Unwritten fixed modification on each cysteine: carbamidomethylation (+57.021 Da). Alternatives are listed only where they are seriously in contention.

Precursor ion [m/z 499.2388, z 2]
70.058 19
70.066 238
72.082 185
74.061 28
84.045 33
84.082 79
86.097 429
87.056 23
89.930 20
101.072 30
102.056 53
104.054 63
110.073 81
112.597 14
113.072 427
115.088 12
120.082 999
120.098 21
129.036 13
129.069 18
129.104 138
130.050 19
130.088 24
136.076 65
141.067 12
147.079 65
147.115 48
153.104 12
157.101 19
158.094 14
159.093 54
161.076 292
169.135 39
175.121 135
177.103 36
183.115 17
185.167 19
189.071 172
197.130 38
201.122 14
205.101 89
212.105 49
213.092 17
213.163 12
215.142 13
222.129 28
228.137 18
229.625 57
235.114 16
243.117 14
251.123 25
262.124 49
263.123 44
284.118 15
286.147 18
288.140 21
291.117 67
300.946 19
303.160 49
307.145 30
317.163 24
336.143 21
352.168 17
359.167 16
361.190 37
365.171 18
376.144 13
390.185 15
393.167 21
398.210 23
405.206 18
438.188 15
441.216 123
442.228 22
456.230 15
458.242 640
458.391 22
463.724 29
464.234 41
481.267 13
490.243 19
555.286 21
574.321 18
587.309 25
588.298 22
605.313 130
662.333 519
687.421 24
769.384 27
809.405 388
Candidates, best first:
#1 GMFGFPGER 99%
Mods: none; Chemical formula: C45H64N12O12S; Theoretical neutral mass: 996.4487 Da; Mass error: +14.3 ppm; Share of listed intensity explained: 59%; Cleavages seen: 6 of 8; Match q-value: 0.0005; Source protein: Lysyl oxidase homolog 2 (LOXL2, Q9Y4K0); Organism: Homo sapiens; Termini: one end was not made by the enzyme; Residues the ladder does not order: G1-M2, G7-E8
Assigned peaks:
m/z 70.066: immonium P
m/z 84.045: immonium E-18
m/z 102.056: immonium E
m/z 104.054: immonium M
m/z 120.082: immonium F
m/z 158.094: y1-17
m/z 161.076: a2
m/z 175.121: y1
m/z 177.103: int. FG-28
m/z 189.071: b2
m/z 205.101: int. FG
m/z 229.625: y4(2+)
m/z 303.160: y5(2+)
m/z 336.143: b3
m/z 352.168: int. FGF
m/z 361.190: y3
m/z 365.171: a4
m/z 393.167: b4
m/z 405.206: y7(2+)
m/z 441.216: y4-17
m/z 458.242: y4
m/z 605.313: y5
m/z 662.333: y6
m/z 809.405: y7

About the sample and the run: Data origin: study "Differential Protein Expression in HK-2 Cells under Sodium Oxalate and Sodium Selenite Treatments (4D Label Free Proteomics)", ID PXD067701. The sample under study is from Homo sapiens. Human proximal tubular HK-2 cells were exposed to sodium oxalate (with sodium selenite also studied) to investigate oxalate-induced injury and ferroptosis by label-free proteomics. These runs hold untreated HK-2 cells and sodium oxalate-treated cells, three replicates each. The digesting enzyme was trypsin. Peptides were fragmented with HCD and the spectra were recorded on Q Exactive.